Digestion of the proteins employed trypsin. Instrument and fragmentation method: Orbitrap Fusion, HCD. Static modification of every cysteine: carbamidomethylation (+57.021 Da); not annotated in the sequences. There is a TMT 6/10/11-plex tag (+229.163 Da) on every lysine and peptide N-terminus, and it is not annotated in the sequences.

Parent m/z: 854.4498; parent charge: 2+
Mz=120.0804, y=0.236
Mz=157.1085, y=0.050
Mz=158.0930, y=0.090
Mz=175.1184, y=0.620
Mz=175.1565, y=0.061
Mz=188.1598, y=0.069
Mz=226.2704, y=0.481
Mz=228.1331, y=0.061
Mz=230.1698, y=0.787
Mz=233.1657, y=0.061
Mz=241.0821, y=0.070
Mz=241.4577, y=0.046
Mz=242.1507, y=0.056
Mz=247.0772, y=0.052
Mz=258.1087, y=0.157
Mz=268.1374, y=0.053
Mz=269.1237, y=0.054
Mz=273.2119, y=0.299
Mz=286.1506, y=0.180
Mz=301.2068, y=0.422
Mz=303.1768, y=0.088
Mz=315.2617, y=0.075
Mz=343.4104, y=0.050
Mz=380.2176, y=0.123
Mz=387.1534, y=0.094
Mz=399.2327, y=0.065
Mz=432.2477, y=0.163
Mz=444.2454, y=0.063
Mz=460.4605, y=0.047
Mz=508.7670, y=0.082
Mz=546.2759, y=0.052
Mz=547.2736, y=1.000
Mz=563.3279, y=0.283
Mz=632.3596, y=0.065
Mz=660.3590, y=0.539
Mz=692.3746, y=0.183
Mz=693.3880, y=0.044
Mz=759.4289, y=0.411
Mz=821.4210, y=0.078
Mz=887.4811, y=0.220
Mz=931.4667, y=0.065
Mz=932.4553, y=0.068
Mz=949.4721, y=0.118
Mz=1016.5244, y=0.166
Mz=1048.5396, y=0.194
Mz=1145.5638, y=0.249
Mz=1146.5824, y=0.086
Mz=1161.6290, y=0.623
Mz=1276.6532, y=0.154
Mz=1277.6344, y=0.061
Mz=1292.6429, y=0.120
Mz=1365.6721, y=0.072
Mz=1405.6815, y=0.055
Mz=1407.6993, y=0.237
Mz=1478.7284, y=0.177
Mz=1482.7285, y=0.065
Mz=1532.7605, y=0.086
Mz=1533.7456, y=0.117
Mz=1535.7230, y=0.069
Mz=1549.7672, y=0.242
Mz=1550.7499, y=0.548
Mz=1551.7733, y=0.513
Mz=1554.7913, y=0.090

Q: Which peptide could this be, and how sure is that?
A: AMDLVQEEFLQR - firm, 99%

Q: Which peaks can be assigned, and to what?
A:
b3 547.2736
tag ion 230.1698
y9 1161.6290
y1 175.1184
b4 660.3590
b1 301.2068
b5 759.4289
a1 273.2119
y4 563.3279
b8 1145.5638
y11 1407.6993
imm(F) 120.0804
b6 887.4811
y8 1048.5396
y5 692.3746
y2-NH3 286.1506
b7 1016.5244
b2 432.2477
QE internal 258.1087
y10 1276.6532
b9 1292.6429
y7 949.4721
QEE internal 387.1534
y1-NH3 158.0930
y2 303.1768
y6 821.4210
y7-NH3 932.4553
a4 632.3596
y3-NH3 399.2327
y7-H2O 931.4667
VQ internal 228.1331
LQ internal 242.1507
y1-H2O 157.1085

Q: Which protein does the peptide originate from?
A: MYG1 exonuclease (MYG1, Q9HB07), residues 220 to 231.

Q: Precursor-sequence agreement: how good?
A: Calculated m/z: 854.4505; error: -0.8 ppm.

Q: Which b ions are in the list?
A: b1, b2, b3, b4, b5, b6, b7, b8 and b9.

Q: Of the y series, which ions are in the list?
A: y1, y2, y4, y5, y6, y7, y8, y9, y10 and y11.